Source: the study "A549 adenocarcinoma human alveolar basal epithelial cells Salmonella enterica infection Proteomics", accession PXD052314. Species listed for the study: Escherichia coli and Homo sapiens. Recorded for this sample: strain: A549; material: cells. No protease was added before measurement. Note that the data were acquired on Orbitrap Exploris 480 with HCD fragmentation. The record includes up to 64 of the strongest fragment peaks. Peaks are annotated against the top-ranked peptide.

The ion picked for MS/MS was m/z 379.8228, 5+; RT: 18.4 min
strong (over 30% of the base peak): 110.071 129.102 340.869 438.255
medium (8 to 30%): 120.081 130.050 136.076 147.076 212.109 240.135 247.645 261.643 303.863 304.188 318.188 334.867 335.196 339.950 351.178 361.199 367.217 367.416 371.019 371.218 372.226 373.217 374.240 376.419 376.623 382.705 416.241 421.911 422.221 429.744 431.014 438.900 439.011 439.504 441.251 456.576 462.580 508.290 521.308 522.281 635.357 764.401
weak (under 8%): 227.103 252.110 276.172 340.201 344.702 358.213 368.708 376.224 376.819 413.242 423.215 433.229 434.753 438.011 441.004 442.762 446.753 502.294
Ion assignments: 438.26 [y7++] | 340.87 [b8+++] | 110.07 [imm. H] | 130.05 [y1-NH3] | 382.71 [b6++] | 147.08 [y1] | 374.24 [y3] | 522.28 [b4] | 120.08 [imm. F] | 521.31 [y4] | 764.40 [b6] | 376.42 [precursor-NH3^5] | 376.62 [precursor-NH3^5 M+1] | 635.36 [b5] | 416.24 [b10+++] | 318.19 [b5++] | 335.20 [y8+++] | 261.64 [b4++] | 373.22 [b9+++] | 429.74 [y7-NH3++] | 212.11 [b3++] | 376.22 [precursor-H2O^5] | 502.29 [y8++] | 446.75 [b7++] | 227.10 [internal PE] | 423.22 [b3] | 276.17 [internal KF]
Suggested sequence: HREVIEKKPEKFKVQ, confident, 99%
Modified residues: none
Calculated mass: 1894.0789 Da
Explained intensity: 46%
Bond coverage: 11 of 14
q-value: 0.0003
Source protein: Phosphatidate phosphatase LPIN1 (LPIN1, Q14693)
Organism: Homo sapiens
Stretches of unproven order: H1-E3, K13-V14